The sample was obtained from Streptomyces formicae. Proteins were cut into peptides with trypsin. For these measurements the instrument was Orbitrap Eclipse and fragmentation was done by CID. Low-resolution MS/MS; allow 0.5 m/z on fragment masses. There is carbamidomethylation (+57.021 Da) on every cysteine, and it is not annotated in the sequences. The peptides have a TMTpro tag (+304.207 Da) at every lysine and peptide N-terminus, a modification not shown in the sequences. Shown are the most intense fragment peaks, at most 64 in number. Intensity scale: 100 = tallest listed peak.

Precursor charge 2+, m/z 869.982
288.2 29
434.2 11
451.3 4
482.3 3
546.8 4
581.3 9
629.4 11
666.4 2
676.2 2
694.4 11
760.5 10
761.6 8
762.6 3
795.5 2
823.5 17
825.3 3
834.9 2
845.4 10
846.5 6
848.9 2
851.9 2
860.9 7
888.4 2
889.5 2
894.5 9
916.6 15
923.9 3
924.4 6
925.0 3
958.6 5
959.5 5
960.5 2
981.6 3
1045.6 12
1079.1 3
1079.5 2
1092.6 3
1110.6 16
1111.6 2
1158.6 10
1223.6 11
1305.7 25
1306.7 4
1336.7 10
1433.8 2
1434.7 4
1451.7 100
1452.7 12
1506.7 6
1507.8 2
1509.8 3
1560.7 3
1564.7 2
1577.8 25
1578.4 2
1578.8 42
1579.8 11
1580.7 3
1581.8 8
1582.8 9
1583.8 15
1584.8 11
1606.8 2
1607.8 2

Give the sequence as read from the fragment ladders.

Precursor m/z = 869.982, charge = 2+, neutral mass = 1737.949 Da.

Starting from water plus a proton (19.018), the y series reads from the C-terminus:
y2 288.2: +269.2 = maybe L/I + R; order not shown
y 629.4: +341.2 = a gap (residues unknown)
y 845.4: +216.0 = maybe D + T, or E + S; order not shown
y 916.6: +71.2 = A
y 1045.6: +129.0 = E
y 1158.6: +113.0 = L/I
y 1305.7: +147.1 = F
Difference between MH+ and the last y ion: 433.3 = E with the terminal +304.21

b ladder from the N-terminus, baseline proton = 1.007:
b1 434.2: +433.2 = E with the terminal +304.21
b2 581.3: +147.1 = F
b3 694.4: +113.1 = L/I
b4 823.5: +129.1 = E
b5 894.5: +71.0 = A
b6 981.6: +87.1 = S
b7 1110.6: +129.0 = E
b8 1223.6: +113.0 = L/I
b9 1336.7: +113.1 = L/I
b10 1451.7: +115.0 = D
Delta (MH+ - H2O - last b): 269.2 = maybe L/I + R; order not shown

Putting the steps together: EFLEASELLD<gap 269.2>. This is not a full sequence. L stands for leucine or isoleucine, which have the same mass.

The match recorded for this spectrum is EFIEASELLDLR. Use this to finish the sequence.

269.2: LR, 269.185 by calculation
Its calculated mass is 1737.947 Da, and the precursor gives 1737.949.

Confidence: 0.99
Ion assignments: y2 288.2 | y5 629.4 | y7 845.4 | y8 916.6 | y9 1045.6 | y10 1158.6 | y11 1305.7 | b1 434.2 | b2 581.3 | b3 694.4 | b4 823.5 | b5 894.5 | b6 981.6 | b7 1110.6 | b8 1223.6 | b9 1336.7 | b10 1451.7 | b7-18 1092.6 | b10-18 1433.8 | b10-17 1434.7 | a3 666.4 | a4 795.5 | precursor-18^2+ 860.9 | y7 iso1 846.5 | b7 iso1 1111.6 | y11 iso1 1306.7 | b10 iso1 1452.7